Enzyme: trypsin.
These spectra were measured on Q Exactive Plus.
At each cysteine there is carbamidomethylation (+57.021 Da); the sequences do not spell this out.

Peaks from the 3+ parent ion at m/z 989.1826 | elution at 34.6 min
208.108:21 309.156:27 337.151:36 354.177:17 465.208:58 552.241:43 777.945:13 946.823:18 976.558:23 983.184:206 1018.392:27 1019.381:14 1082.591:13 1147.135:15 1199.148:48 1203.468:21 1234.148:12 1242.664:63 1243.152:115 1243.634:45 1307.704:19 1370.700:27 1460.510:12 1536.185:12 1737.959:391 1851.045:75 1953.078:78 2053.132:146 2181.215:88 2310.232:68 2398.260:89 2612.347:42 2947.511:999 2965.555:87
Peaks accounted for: {"1737.96": "y17", "1851.05": "y18 +L", "976.56": "y19^2 +T", "2053.13": "y20 +T", "2181.22": "y21 +Q", "2310.23": "y22 +E", "1199.15": "y23^2 +S", "1242.66": "y24^2 +S", "2612.35": "y25 +Q", "1370.70": "y27^2 +GA", "354.18": "b4", "1082.59": "y21-NH3^2", "1234.15": "y24-NH3^2", "208.11": "b2-H2O", "337.15": "b4-NH3", "465.21": "b5-NH3", "552.24": "b6-NH3", "983.18": "p-H2O^3"}
Sequence: QPGAQSSEQTTLPSGLQIGTGVRPVATER
Assignment confidence: 0.90
Elemental formula: C124H209N39O45; Monoisotopic mass: 2964.5265 Da; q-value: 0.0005; Residues the ladder does not order: Q1-P2, G3-A4, P13-R29